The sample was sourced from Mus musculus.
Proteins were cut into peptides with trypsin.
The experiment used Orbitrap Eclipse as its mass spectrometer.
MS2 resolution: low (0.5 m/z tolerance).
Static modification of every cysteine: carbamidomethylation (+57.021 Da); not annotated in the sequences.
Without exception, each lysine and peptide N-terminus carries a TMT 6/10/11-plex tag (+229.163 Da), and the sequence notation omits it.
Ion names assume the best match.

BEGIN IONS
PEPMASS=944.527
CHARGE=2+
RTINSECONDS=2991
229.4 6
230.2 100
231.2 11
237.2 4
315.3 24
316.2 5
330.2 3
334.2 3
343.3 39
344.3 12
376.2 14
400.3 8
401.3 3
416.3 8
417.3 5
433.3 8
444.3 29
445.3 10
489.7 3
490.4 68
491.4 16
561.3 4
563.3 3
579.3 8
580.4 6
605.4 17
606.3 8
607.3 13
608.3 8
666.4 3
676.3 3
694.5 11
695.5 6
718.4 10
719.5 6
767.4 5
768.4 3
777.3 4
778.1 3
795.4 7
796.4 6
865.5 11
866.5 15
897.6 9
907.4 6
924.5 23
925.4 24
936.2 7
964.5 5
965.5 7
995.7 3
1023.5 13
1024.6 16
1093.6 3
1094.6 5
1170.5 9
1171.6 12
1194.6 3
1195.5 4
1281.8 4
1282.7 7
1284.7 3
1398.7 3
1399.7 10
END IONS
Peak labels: y1 +K = 376.2, y2 +G = 433.3, y3 +G = 490.4, y4 +D = 605.4, y5 +L = 718.4, y6 +F = 865.5, y7 +V = 964.5, y8 +E = 1093.6, y9 +T = 1194.6, y10 +S = 1281.8, b1 +L = 343.3, b2 +T = 444.3, b3 +Y = 607.3, b4 +S = 694.5, b5 +T = 795.4, b6 +E = 924.5, b7 +V = 1023.5, b8 +F = 1170.5, b10 +LD = 1398.7, b4-18 = 676.3, b5-18 = 777.3, b6-17 = 907.4, a1 = 315.3, a3 = 579.3, a4 = 666.4, a5 = 767.4, b2 isotope = 445.3, y3 isotope = 491.4, y4 isotope = 606.3, b4 isotope = 695.5
Best hit: LTYSTEVFLDGGK, confident, 99%
Modified residues: only the fixed ones
Explained intensity: 53%
Cleavages seen: 12 of 12
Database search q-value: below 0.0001
Protein match: Microsomal triglyceride transfer protein large subunit (Mttp, O08601)
Protein's organism: Mus musculus